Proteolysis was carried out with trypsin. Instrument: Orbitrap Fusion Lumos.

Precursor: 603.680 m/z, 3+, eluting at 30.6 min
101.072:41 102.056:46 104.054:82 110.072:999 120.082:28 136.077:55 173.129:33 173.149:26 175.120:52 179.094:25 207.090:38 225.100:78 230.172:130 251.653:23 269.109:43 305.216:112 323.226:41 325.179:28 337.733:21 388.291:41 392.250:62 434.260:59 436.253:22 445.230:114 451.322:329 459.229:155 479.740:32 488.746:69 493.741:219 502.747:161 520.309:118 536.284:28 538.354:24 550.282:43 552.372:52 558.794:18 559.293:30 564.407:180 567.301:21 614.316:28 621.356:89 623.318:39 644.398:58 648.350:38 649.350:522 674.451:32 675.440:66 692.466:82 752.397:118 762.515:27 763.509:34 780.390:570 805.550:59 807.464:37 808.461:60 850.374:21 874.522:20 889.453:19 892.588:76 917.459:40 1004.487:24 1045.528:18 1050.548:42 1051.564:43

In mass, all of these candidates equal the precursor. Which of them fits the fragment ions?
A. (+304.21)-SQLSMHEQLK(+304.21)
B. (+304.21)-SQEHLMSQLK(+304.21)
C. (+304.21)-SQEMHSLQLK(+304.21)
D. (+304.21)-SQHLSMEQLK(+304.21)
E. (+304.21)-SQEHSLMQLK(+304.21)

C; (+304.21)-SQEMHSLQLK(+304.21). Matches among the b and y ions: 7 for A, 8 for B, 15 for C, 7 for D and 8 for E.

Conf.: firm, 99%
Ion assignments:
101.072: immonium Q
102.056: immonium E
104.054: immonium M
110.072: immonium H
207.090: internal-HS-H2O
225.100: internal-HS
269.109: internal-MH
305.216: intact tag
392.250: b1+
451.322: y1+
459.229: b5++
493.741: b6-H2O++
502.747: b6++
520.309: b2+
550.282: b7-H2O++
559.293: b7++
564.407: y2+
614.316: b8-H2O++
621.356: a3+
623.318: b8++
649.350: b3+
675.440: y3-NH3+
692.466: y3+
752.397: a4+
780.390: b4+
805.550: y4+
889.453: a5+
892.588: y5+
917.459: b5+
1004.487: b6+